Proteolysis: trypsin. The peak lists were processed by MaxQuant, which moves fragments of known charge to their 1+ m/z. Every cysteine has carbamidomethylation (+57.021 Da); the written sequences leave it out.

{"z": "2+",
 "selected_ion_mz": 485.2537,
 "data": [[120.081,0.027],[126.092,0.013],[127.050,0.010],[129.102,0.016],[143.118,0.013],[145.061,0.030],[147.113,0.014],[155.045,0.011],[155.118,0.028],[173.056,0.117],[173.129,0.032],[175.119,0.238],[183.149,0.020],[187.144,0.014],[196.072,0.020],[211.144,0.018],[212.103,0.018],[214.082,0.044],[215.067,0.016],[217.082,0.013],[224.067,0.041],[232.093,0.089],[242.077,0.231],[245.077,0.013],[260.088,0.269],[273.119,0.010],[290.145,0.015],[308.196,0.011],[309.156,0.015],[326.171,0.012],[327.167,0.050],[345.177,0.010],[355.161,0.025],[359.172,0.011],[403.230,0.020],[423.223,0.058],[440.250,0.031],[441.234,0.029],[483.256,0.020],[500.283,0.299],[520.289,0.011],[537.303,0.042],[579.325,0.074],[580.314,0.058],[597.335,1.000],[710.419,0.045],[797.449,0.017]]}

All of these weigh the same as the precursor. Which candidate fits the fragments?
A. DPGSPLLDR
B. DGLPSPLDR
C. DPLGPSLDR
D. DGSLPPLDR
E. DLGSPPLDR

Pick D, DGSLPPLDR. Counting the matched b and y ions gives 3 for A, 6 for B, 4 for C, 9 for D and 5 for E.

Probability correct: 0.99
Fragment matches: 145.061: a2, 155.045: b2-18, 173.056: b2, 175.119: y1, 183.149: int(LP-28), 211.144: int(LP), 232.093: a3, 242.077: b3-18, 260.088: b3, 273.119: y2-17, 290.145: y2, 308.196: int(LPP), 326.171: int(PLD), 355.161: b4-18, 403.230: y3, 423.223: int(PPLD), 483.256: y4-17, 500.283: y4, 579.325: y5-18, 580.314: y5-17, 597.335: y5, 710.419: y6, 797.449: y7